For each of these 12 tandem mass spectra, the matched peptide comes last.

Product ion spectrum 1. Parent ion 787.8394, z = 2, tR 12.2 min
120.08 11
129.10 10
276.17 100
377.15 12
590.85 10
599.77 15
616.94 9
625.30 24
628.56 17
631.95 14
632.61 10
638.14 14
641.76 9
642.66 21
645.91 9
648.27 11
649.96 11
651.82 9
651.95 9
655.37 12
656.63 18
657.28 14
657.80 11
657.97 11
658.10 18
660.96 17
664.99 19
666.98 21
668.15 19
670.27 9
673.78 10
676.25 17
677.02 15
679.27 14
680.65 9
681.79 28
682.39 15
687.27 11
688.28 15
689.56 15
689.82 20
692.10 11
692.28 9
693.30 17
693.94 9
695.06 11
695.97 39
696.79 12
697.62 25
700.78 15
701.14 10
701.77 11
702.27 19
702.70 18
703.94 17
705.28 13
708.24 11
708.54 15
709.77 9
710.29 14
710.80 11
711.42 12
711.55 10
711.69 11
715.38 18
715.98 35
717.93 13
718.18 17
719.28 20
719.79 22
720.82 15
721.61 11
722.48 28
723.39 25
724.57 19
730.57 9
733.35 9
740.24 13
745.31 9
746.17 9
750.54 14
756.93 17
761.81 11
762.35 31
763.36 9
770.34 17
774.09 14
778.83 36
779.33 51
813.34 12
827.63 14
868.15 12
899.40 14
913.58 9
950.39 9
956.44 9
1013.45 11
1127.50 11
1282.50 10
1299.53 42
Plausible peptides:
1. FNDANGGHHSFDTR, firm
Modifications: none | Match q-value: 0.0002
Ion assignments:
- 120.08: imm F
- 276.17: y2
- 377.15: b3
- 599.77: y11^2+
- 625.30: y5
- 648.27: y12-H2O^2+
- 657.28: y12^2+
- 692.28: b13-NH3^2+
- 700.78: b13^2+
- 762.35: y6
- 778.83: parent-H2O^2+
- 779.33: parent-NH3^2+
- 813.34: b8
- 899.40: y7
- 950.39: b9
- 956.44: y8
- 1013.45: y9
- 1127.50: y10
- 1282.50: b12-NH3
- 1299.53: b12

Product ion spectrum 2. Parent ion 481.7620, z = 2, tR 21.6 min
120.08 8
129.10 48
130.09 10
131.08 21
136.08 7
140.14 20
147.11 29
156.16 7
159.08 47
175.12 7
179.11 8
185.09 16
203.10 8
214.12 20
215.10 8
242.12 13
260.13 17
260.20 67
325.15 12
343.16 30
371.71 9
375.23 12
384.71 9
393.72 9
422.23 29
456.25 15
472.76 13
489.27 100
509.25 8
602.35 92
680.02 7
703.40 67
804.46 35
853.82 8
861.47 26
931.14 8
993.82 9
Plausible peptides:
1. TGTTLGGDLK, firm
Modifications: none | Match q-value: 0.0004
Ion assignments:
- 129.10: y1-H2O
- 130.09: y1-NH3
- 131.08: a2
- 147.11: y1
- 159.08: b2
- 185.09: internal TT-H2O
- 203.10: internal TT
- 242.12: b3-H2O
- 260.13: b3
- 260.20: y2
- 343.16: b4-H2O
- 375.23: y3
- 393.72: y8-H2O^2+
- 422.23: y9-H2O^2+
- 456.25: b5-H2O
- 472.76: parent-H2O^2+
- 489.27: y5
- 602.35: y6
- 703.40: y7
- 804.46: y8
- 861.47: y9

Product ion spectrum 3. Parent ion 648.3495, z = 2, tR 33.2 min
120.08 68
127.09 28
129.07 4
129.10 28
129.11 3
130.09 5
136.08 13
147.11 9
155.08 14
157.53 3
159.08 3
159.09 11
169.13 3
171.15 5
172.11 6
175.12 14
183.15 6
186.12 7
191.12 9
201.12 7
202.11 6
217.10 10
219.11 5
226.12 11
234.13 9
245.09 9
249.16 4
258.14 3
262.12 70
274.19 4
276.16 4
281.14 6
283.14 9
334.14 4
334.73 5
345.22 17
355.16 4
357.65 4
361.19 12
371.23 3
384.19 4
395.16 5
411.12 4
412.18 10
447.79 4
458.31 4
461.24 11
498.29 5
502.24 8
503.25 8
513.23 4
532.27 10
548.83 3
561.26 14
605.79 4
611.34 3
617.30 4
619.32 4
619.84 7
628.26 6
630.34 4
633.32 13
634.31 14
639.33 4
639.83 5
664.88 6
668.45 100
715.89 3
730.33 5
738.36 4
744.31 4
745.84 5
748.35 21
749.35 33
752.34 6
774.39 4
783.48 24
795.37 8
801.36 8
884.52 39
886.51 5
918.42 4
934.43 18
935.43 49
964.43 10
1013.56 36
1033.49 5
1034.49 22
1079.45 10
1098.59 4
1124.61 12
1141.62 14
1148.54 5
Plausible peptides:
1. GPQETDPLIAVR, firm
Modifications: none | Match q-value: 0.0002
Ion assignments:
- 127.09: a2
- 155.08: b2
- 175.12: y1
- 274.19: y2
- 283.14: b3
- 334.73: y6^2+
- 345.22: y3
- 355.16: internal PQE
- 384.19: a4
- 395.16: b4-NH3
- 412.18: b4
- 458.31: y4
- 513.23: b5
- 619.84: y11^2+
- 628.26: b6
- 639.83: parent-NH3^2+
- 668.45: y6
- 783.48: y7
- 884.52: y8
- 1013.56: y9
- 1124.61: y10-NH3
- 1141.62: y10

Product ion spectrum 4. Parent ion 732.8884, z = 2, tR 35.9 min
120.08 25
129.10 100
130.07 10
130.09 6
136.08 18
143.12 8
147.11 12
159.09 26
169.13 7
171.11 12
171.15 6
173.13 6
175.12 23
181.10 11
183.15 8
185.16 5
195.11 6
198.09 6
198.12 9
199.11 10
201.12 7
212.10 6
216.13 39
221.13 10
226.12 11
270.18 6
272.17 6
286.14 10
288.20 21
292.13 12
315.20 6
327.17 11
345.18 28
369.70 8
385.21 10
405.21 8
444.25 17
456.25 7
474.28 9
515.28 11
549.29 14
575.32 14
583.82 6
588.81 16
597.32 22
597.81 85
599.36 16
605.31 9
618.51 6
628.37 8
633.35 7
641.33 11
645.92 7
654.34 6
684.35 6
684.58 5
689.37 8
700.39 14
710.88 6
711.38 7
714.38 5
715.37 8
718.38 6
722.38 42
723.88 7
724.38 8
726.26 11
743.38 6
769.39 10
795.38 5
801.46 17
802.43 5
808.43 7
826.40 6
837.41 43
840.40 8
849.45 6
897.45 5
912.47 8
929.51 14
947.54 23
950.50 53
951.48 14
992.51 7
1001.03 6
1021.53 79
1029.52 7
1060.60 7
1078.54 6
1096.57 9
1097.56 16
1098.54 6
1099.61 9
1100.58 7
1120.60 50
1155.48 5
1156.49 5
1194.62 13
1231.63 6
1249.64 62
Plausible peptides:
1. SKEVALDFGLTER, firm
Modifications: none | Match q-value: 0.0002
Ion assignments:
- 120.08: imm F
- 175.12: y1
- 198.12: b2-H2O
- 199.11: b2-NH3
- 216.13: b2
- 327.17: b3-H2O
- 345.18: b3
- 405.21: y3
- 444.25: b4
- 515.28: b5
- 575.32: y5
- 628.37: b6
- 689.37: y12^2+
- 722.38: y6
- 723.88: parent-H2O^2+
- 724.38: parent-NH3^2+
- 837.41: y7
- 950.50: y8
- 1021.53: y9
- 1120.60: y10
- 1231.63: y11-H2O
- 1249.64: y11

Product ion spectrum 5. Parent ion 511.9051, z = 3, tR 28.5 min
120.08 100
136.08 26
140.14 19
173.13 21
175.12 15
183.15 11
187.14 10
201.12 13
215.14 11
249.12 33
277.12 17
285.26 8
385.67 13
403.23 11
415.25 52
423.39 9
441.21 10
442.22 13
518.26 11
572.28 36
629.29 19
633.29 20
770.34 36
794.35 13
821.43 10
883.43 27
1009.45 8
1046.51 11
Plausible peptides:
1. FENPYLHDDVER, firm
Modifications: none | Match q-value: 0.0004
Ion assignments:
- 120.08: imm F
- 136.08: imm Y
- 175.12: y1
- 249.12: a2
- 277.12: b2
- 385.67: y6^2+
- 403.23: y3
- 442.22: y7^2+
- 518.26: y4
- 572.28: y9^2+
- 629.29: y10^2+
- 633.29: y5
- 770.34: y6
- 883.43: y7

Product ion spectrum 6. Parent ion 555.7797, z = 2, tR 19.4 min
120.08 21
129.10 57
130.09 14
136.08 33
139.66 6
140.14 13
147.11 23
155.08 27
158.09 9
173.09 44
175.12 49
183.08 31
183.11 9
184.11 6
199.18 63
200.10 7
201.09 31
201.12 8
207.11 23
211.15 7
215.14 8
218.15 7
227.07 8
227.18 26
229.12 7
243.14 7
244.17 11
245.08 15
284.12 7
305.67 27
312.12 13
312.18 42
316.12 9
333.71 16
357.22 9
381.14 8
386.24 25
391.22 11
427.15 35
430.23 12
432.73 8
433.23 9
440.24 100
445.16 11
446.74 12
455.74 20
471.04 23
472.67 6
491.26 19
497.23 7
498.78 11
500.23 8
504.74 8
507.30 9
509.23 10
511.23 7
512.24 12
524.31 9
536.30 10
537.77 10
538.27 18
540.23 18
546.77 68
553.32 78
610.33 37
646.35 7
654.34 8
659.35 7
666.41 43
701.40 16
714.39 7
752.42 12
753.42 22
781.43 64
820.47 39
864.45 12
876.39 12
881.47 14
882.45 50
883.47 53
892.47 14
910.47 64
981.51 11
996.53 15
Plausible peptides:
1. EAEDLLQHR, firm
Modifications: none | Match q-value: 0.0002
Ion assignments:
- 158.09: y1-NH3
- 173.09: a2
- 175.12: y1
- 183.08: b2-H2O
- 199.18: internal LL-CO
- 201.09: b2
- 201.12: internal DL-CO
- 227.07: internal ED-H2O
- 227.18: internal LL
- 229.12: internal DL
- 245.08: internal ED
- 312.12: b3-H2O
- 312.18: y2
- 316.12: internal AED
- 333.71: y5^2+
- 391.22: y6^2+
- 427.15: b4-H2O
- 440.24: y3
- 445.16: b4
- 446.74: y7-H2O^2+
- 455.74: y7^2+
- 491.26: y8^2+
- 536.30: y4-NH3
- 540.23: b5-H2O
- 546.77: parent-H2O^2+
- 553.32: y4
- 666.41: y5
- 781.43: y6
- 892.47: y7-H2O
- 910.47: y7
- 981.51: y8

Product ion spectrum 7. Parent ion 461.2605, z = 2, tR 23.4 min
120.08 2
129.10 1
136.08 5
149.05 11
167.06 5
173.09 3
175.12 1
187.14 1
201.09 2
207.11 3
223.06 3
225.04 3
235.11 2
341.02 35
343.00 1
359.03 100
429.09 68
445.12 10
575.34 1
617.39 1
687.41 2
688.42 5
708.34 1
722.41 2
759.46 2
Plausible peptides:
1. YAATVAGLR, good
Modifications: none | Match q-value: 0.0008
Ion assignments:
- 136.08: imm Y
- 175.12: y1
- 207.11: a2
- 235.11: b2
- 687.41: y7

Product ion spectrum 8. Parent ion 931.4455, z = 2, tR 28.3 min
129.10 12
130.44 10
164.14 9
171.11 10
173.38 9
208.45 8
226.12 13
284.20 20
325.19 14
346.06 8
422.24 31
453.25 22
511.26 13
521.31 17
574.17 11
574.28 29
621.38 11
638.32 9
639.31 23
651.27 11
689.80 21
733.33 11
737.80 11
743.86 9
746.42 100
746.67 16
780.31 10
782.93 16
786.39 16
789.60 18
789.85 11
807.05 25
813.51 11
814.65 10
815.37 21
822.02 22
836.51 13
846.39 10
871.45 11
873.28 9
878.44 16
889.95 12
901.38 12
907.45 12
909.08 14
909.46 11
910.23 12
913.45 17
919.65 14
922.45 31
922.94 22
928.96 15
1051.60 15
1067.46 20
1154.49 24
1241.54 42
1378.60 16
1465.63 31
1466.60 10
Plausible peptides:
1. VALLSHSSFGSSDC[+57.0215]PAAR, good
Modifications: carbamidomethylation on C14 | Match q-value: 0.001
Ion assignments:
- 171.11: b2
- 284.20: b3
- 574.28: y5
- 621.38: b6
- 689.80: y13^2+
- 789.85: y15^2+
- 846.39: y16^2+
- 922.45: parent-H2O^2+
- 922.94: parent-NH3^2+
- 1067.46: y10
- 1154.49: y11
- 1241.54: y12
- 1378.60: y13
- 1465.63: y14

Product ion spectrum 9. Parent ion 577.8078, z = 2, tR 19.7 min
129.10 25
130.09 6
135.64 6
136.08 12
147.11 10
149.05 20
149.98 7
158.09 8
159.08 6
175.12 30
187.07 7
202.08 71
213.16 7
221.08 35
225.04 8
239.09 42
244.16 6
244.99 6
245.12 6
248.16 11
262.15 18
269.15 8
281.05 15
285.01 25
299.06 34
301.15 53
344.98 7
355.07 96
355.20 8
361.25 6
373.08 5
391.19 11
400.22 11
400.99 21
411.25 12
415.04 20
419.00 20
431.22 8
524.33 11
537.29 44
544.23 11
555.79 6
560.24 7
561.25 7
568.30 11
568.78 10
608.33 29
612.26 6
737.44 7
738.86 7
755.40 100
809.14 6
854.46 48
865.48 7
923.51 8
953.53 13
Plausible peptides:
1. SNVVFAPAHGR, firm
Modifications: none | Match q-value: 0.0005
Ion assignments:
- 158.09: y1-NH3
- 175.12: y1
- 202.08: b2
- 269.15: y5^2+
- 301.15: b3
- 400.22: b4
- 537.29: y5
- 608.33: y6
- 755.40: y7
- 854.46: y8
- 953.53: y9

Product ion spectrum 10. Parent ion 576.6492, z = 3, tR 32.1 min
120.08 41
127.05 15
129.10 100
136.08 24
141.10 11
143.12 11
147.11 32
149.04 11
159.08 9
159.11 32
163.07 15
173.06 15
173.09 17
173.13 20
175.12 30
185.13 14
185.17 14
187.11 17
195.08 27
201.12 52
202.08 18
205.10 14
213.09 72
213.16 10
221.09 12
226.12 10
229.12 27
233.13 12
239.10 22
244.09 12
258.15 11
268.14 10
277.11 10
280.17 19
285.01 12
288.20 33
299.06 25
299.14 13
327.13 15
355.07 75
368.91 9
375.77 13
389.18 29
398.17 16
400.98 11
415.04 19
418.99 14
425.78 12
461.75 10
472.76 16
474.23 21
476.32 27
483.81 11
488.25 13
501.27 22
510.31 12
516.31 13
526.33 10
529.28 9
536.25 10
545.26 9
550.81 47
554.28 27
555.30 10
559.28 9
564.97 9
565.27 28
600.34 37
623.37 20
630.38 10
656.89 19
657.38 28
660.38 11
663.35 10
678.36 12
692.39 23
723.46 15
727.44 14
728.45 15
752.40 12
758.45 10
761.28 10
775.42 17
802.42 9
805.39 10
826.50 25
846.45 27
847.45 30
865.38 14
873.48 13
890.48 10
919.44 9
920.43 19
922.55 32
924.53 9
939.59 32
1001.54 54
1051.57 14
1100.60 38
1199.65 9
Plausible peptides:
1. GDATALVVGADNKVELR, firm
Modifications: none | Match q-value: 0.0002
Ion assignments:
- 173.06: b2
- 175.12: y1
- 244.09: b3
- 288.20: y2
- 327.13: b4-H2O
- 398.17: b5-H2O
- 472.76: y8^2+
- 501.27: y9^2+
- 516.31: y4
- 550.81: y10^2+
- 600.34: y11^2+
- 656.89: y12^2+
- 657.38: y12^2+ M+1
- 758.45: y6
- 873.48: y7
- 1001.54: y9
- 1100.60: y10

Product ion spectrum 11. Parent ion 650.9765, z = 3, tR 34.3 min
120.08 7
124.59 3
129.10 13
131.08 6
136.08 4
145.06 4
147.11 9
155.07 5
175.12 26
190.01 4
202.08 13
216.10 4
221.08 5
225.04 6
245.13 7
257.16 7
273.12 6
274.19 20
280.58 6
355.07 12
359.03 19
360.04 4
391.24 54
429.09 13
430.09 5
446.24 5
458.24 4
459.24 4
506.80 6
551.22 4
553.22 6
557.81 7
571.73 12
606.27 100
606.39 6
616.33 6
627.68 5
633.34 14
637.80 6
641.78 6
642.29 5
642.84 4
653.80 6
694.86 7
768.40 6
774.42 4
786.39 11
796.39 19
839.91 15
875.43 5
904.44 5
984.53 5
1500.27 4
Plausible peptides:
1. SGGASGFLADRLEEDGDVR, good
Modifications: none | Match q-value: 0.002
Ion assignments:
- 120.08: imm F
- 145.06: b2
- 175.12: y1
- 202.08: b3
- 245.13: a4
- 257.16: y2-NH3
- 273.12: b4
- 274.19: y2
- 446.24: y4
- 637.80: y11^2+
- 796.39: y14^2+
- 839.91: y15^2+
- 875.43: y16^2+

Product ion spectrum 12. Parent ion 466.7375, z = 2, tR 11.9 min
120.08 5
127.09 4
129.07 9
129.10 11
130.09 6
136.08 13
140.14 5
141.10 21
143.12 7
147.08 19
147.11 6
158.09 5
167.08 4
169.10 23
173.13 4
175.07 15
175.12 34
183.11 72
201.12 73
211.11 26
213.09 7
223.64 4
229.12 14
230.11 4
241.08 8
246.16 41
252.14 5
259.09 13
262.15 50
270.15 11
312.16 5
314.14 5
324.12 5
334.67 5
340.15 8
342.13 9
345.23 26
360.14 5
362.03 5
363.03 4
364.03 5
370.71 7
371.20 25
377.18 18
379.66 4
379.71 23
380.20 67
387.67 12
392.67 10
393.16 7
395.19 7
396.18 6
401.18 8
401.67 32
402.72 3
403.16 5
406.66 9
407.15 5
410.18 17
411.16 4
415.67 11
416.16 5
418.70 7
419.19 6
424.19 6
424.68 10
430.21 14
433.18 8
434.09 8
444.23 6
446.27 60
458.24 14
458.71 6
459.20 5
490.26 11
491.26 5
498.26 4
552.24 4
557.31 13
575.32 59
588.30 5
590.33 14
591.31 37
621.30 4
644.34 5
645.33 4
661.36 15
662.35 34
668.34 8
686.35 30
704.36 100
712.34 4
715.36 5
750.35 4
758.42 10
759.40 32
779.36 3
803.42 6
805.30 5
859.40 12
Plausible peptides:
1. EVEETVAR, firm
Modifications: none | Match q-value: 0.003
Ion assignments:
- 158.09: y1-NH3
- 175.12: y1
- 201.12: a2
- 211.11: b2-H2O
- 223.64: y4^2+
- 229.12: b2
- 246.16: y2
- 340.15: b3-H2O
- 342.13: internal EET-H2O
- 345.23: y3
- 360.14: internal EET
- 446.27: y4
- 557.31: y5-H2O
- 575.32: y5
- 686.35: y6-H2O
- 704.36: y6
- 803.42: y7

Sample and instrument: Digested with trypsin. Fragmentation by HCD; spectra measured on LTQ Orbitrap Elite.